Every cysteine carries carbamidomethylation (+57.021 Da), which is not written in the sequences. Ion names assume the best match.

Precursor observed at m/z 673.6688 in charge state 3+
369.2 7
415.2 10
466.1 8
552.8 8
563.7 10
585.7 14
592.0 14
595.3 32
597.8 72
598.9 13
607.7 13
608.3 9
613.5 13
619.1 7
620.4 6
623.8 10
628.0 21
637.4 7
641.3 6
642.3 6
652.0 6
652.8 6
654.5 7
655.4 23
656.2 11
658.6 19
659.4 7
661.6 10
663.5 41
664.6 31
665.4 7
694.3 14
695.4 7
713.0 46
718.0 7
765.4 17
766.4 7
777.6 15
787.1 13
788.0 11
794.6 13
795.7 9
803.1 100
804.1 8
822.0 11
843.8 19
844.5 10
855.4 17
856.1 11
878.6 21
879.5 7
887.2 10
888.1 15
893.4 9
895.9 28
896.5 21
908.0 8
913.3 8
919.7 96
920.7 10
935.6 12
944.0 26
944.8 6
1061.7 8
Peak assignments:
b3	415.2
y3	466.1
b9^2+	563.7
y4	595.3
y14^3+	597.8
b15^3+ or b5	613.5
b10^2+	628.0
b11-H2O^2+	654.5
b11^2+	663.5
y5	694.3
y5 isotope	695.4
b12^2+	713.0
y6	765.4
y6 isotope	766.4
b13^2+	777.6
y13^2+	803.1
b14^2+	855.4
y7	893.4
y14^2+	895.9
b15^2+	919.7
Sequences that fit: {"DIWPTRDEIQAVERQY": "99%"}
PTMs: none
Molecular formula: C89H135N25O29
Theoretical neutral mass: 2017.9858 Da
Error: -0.6 ppm
Backbone bonds with an ion: 9 of 15
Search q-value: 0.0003
Protein's organism: Homo sapiens
Specificity: one end was not made by the enzyme

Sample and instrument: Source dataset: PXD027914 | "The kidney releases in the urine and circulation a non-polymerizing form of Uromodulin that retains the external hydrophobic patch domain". Material from Homo sapiens was analysed. Experimental condition: method: Orbitrap Fusion Lumos, chymotrypsin digest, CID. Proteins were subjected to digestion with chymotrypsin. Acquired with CID fragmentation. Fragment m/z values are accurate only to about 0.5.